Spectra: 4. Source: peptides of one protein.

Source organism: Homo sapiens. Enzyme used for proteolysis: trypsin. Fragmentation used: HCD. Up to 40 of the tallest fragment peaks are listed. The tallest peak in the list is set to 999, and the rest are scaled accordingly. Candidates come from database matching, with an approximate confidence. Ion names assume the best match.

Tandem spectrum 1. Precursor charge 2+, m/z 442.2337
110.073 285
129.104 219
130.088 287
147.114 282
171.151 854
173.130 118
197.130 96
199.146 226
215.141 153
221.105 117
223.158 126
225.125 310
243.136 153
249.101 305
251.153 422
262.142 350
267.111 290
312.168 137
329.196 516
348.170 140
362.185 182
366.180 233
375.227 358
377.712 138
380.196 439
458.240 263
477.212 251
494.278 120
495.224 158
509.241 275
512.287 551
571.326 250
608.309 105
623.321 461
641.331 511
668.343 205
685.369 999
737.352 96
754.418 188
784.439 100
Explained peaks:
147.114 y(1) +K
262.142 y(2) +D
375.227 y(3) +L
512.287 y(4) +H
641.331 y(5) +E
754.418 y(6) +I
377.712 y(6)^2
243.136 b(2) +(+42.01)-SI
509.241 b(4) +EH
737.352 b(6) +LD
129.104 y(1)-18
130.088 y(1)-17
494.278 y(4)-18
623.321 y(5)-18
312.168 y(5)-18^2
225.125 b(2)-18
215.141 a(2)
223.158 int. HL-28
249.101 int. EH-18
251.153 int. HL
267.111 int. EH
362.185 int. IEH-18
366.180 int. HLD
380.196 int. IEH
495.224 int. EHLD
110.073 imm H
Suggested sequence: (+42.01)-SIEHLDK - high

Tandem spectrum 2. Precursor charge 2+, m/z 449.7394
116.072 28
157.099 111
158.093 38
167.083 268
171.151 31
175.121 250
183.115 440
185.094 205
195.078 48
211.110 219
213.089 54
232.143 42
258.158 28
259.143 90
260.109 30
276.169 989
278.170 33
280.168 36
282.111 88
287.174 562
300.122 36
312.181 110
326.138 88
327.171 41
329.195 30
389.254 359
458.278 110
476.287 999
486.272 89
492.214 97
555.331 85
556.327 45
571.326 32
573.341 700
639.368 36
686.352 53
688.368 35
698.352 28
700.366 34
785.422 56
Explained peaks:
175.121 y(1) +R
276.169 y(2) +T
389.254 y(3) +I
476.287 y(4) +S
573.341 y(5) +P
287.174 y(5)^2
688.368 y(6) +D
211.110 b(2) +(-17.03)-QV
326.138 b(3) +D
158.093 y(1)-17
258.158 y(2)-18
259.143 y(2)-17
458.278 y(4)-18
555.331 y(5)-18
278.170 y(5)-18^2
492.214 b(5)-18
183.115 a(2)
157.099 int. PS-28
167.083 int. PS-18
185.094 int. PS
213.089 int. DP
282.111 int. DPS-18
300.122 int. DPS
Suggested sequence: (-17.03)-QVDPSITR - high

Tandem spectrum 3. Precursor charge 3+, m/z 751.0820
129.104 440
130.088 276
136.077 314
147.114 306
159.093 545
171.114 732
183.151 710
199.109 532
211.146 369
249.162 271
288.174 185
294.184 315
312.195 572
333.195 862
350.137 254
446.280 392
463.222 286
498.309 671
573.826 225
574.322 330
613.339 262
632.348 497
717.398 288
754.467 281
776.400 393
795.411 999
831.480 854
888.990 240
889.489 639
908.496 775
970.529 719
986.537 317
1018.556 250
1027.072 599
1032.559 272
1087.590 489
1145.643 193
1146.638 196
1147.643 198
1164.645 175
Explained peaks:
147.114 y(1) +K
333.195 y(2) +W
446.280 y(3) +L
632.348 y(5) +GE
795.411 y(6) +Y
908.496 y(7) +I
1164.645 y(9) +QK
831.480 y(13)^2
888.990 y(14)^2 +D
970.529 y(15)^2 +Y
1027.072 y(16)^2 +L
717.398 y(17)^3 +P
199.109 b(2) +TP
312.195 b(3) +L
1087.590 b(9)
129.104 y(1)-18
130.088 y(1)-17
1146.638 y(9)-18
573.826 y(9)-18^2
574.322 y(9)-17^2
1018.556 y(16)-17^2
294.184 b(3)-18
171.114 a(2)
183.151 int. PL-28
211.146 int. PL
350.137 int. YGE
463.222 int. IYGE
498.309 int. DLRI
136.077 imm Y
159.093 imm W
1147.643 y(9)-18 isotope
Suggested sequence: TPLYDLRIDQKIYGELWK - high

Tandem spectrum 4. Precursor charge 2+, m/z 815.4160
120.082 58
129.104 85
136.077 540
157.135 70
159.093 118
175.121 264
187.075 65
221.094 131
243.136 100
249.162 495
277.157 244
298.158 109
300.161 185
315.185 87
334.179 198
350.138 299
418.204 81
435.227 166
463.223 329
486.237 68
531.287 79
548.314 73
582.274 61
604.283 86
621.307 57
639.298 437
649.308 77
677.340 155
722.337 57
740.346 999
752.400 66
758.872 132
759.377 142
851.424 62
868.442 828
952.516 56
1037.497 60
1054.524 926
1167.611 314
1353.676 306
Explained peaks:
175.121 y(1) +R
582.274 y(4) +MFE
639.298 y(5) +G
740.346 y(6) +T
868.442 y(7) +K
1054.524 y(8) +W
1167.611 y(9) +L
1353.676 y(11) +GE
677.340 y(11)^2
758.872 y(12)^2 +Y
277.157 b(2) +IY
334.179 b(3) +G
463.223 b(4) +E
722.337 y(6)-18
851.424 y(7)-17
1037.497 y(8)-17
249.162 a(2)
435.227 a(4)
187.075 int. GE
221.094 int. YG
243.136 int. EL
315.185 int. WK
350.138 int. YGE
486.237 int. GELW
120.082 imm F
136.077 imm Y
159.093 imm W
759.377 y(12)^2 isotope
Suggested sequence: IYGELWKTGMFER - high

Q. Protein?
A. Protein MEMO1 (MEMO1, Q9Y316).

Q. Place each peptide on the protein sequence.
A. QVDPSITR (65-72), TPLYDLRIDQKIYGELWK (98-115), IYGELWKTGMFER (109-121), SIEHLDK (212-218).

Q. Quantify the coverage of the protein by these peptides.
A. The sequence coverage is 39 of 297 residues, equal to 13%.